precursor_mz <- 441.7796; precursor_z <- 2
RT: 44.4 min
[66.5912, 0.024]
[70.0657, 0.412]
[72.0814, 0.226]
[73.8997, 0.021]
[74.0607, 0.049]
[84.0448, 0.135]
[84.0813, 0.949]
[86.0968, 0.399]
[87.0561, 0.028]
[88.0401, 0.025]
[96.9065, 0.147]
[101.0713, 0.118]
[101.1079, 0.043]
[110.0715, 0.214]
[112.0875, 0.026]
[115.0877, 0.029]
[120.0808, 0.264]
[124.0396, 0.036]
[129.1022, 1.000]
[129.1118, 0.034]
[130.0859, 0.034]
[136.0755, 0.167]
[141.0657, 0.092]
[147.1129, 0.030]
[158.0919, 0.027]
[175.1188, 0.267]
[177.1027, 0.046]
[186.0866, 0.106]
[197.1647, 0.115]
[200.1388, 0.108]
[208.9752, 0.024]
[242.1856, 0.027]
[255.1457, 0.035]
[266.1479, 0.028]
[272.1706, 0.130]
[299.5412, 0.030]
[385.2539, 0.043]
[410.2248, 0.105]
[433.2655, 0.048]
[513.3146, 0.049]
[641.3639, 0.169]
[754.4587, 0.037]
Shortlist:
#1 KLQQLPR	95%
#2 KIQQLPR	5%
Mass alone cannot separate the I and L versions.
Calculated mass: 881.5447 Da
Mass error: -0.0 ppm
Explained intensity: 50%
Interpreted peaks, taking the likeliest candidate:
175.1188 → y1
272.1706 → y2
385.2539 → y3
513.3146 → y4
641.3639 → y5
754.4587 → y6
242.1856 → b2
158.0919 → y1-NH3
255.1457 → y2-NH3
101.1079 → a1
433.2655 → precursor-NH3 2+
70.0657 → Imm-P
84.0448 → Imm-Q-NH3
84.0813 → Imm-K-NH3
86.0968 → Imm-L/I
101.0713 → Imm-Q
112.0875 → Imm-R-NH3
129.1118 → Imm-R

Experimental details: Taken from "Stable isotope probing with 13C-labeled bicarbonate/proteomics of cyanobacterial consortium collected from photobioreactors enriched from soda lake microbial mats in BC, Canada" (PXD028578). Sample from Phormidium sp. OSCR. Recorded for this sample: material: cell pellet; treatment: 13C-bicarbonate (2% 13C); setting: stirred photobioreactor, 16:8 h light:dark. Digestion was done with trypsin. The instrument in this experiment was Q Exactive; ions were fragmented by HCD.